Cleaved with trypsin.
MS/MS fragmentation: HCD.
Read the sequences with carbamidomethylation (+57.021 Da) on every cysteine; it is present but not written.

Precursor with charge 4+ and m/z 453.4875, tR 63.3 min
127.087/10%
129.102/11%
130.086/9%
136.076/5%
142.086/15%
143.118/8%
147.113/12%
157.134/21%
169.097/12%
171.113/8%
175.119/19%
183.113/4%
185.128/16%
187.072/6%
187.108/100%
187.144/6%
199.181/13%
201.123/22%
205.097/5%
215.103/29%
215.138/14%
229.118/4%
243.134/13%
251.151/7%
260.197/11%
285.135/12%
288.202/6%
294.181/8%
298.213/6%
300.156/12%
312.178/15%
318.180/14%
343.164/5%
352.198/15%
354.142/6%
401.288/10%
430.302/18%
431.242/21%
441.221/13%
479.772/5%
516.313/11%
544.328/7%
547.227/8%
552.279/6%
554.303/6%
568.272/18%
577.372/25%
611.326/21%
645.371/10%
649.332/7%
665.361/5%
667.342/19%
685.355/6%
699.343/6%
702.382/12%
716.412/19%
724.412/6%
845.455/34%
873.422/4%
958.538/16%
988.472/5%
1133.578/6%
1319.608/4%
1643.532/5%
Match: VDLNVHFFDLGIEHR (99%)
Modified residues: none
Molecular formula: C83H123N23O23
Calculated monoisotopic mass: 1809.9162 Da
Mass error: +2.6 ppm
Matched intensity: 30%
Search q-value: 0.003
Neutral mass: 1809.921 Da
Cleavage: one end was not made by the enzyme
Annotated peaks: 175.119 (y1), 312.178 (y2), 441.221 (y3), 554.303 (y4), 611.326 (y5), 724.412 (y6), 1133.578 (y9), 685.355 (y11++), 215.103 (b2), 187.108 (a2), 300.156 (GIE internal), 343.164 (DLN internal), 547.227 (HFFD internal)